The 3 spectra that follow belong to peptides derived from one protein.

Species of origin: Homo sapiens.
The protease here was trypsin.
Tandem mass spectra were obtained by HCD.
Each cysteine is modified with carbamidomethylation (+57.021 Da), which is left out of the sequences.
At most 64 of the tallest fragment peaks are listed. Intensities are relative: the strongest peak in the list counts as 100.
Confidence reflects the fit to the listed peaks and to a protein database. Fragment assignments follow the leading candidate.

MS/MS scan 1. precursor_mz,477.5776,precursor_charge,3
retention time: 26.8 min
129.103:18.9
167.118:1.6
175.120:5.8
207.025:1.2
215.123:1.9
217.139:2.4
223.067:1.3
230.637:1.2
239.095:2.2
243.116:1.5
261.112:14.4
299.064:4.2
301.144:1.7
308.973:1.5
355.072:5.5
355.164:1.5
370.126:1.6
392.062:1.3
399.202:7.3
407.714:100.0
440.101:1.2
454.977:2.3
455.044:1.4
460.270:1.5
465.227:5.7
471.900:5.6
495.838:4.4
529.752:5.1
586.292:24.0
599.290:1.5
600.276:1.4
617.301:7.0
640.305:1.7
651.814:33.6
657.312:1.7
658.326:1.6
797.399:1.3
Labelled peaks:
175.120 → y1 +R
460.270 → y3 +RE
230.637 → y3++
407.714 → y6++ +PQE
465.227 → y7++ +D
529.752 → y8++ +E
586.292 → y9++ +L
651.814 → y10++ +M
617.301 → b5
797.399 → y6-NH3
399.202 → y6-NH3++
243.116 → b2-NH3
599.290 → b5-H2O
600.276 → b5-NH3
471.900 → precursor-NH3+++
355.164 → int(PQE)
640.305 → int(PQERE)
Potential peptides:
#1 KMLEDPQERER, probability 99%

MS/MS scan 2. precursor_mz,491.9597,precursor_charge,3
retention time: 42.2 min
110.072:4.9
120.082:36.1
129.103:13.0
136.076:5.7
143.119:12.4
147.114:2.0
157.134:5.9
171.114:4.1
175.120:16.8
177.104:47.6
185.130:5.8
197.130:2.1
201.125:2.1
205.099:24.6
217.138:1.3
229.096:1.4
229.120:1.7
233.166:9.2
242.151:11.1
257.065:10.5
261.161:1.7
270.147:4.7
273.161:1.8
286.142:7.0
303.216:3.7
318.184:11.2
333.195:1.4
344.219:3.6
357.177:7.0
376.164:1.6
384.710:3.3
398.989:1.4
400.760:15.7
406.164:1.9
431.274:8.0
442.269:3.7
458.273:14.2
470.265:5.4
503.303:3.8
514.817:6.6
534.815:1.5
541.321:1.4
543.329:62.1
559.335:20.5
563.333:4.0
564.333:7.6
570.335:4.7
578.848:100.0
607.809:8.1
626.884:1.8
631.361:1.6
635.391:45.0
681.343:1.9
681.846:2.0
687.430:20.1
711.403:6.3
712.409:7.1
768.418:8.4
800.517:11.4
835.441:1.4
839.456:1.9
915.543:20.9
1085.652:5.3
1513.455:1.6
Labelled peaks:
175.120 → y1 +R
303.216 → y2 +K
431.274 → y3 +Q
687.430 → y5 +KQ
344.219 → y5++
800.517 → y6 +L
400.760 → y6++
514.817 → y8++ +ID
1085.652 → y9 +G
543.329 → y9++
578.848 → y10++ +A
635.391 → y11++ +I
205.099 → b2 +GF
318.184 → b3 +I
915.543 → b9
458.273 → b9++
534.815 → y9-NH3++
570.335 → y10-NH3++
541.321 → b6-H2O
177.104 → a2
143.119 → int(GI-CO)
157.134 → int(IA-CO)
171.114 → int(GI)
185.130 → int(IA)
201.125 → int(ID-CO)
229.120 → int(ID)
233.166 → int(FI-CO)
242.151 → int(IAG)
261.161 → int(FI)
286.142 → int(GID)
357.177 → int(AGID)
120.082 → imm F
Potential peptides:
#1 GFIAGIDLKQQKR, probability 99%

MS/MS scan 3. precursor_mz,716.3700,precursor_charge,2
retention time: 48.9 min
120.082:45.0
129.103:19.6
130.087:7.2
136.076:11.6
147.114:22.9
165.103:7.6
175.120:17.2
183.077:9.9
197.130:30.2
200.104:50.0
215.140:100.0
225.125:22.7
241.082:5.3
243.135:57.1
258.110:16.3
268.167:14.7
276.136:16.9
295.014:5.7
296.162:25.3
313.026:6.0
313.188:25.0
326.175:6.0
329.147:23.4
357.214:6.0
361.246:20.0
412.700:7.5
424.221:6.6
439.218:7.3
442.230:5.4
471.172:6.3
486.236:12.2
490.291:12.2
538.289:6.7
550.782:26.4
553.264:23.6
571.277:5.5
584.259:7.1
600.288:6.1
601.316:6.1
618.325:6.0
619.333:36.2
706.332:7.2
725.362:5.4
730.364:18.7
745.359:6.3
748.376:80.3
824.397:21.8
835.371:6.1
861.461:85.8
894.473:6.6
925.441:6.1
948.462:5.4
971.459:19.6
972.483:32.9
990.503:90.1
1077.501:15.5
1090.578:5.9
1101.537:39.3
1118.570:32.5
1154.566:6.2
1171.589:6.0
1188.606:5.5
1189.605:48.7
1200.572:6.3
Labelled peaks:
147.114 → y1 +K
361.246 → y3 +TI
490.291 → y4 +E
619.333 → y5 +E
748.376 → y6 +E
861.461 → y7 +I
990.503 → y8 +Q(+0.98)
1118.570 → y9 +Q
1189.605 → y10 +A
243.135 → b2 +EL
442.230 → b4 +AQ
571.277 → b5 +Q(+0.98)
129.103 → y1-H2O
130.087 → y1-NH3
601.316 → y5-H2O
730.364 → y6-H2O
1101.537 → y9-NH3
550.782 → y9-H2O++
1171.589 → y10-H2O
225.125 → b2-H2O
296.162 → b3-H2O
424.221 → b4-H2O
553.264 → b5-H2O
215.140 → a2
200.104 → int(AQ)
258.110 → int(QQ(+0.98))
313.188 → int(LAQ)
329.147 → int(AQQ(+0.98))
Potential peptides:
#1 ELAQQ(+0.98)IEEETIK, probability 99%

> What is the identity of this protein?
Probable ATP-dependent RNA helicase DDX23 (DDX23, Q9BUQ8).

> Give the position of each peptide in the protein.
KMLEDPQERER (204-214), GFIAGIDLKQQKR (302-314), ELAQQIEEETIK (479-490).

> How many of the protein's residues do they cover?
Covered residues: 36/820 (4%).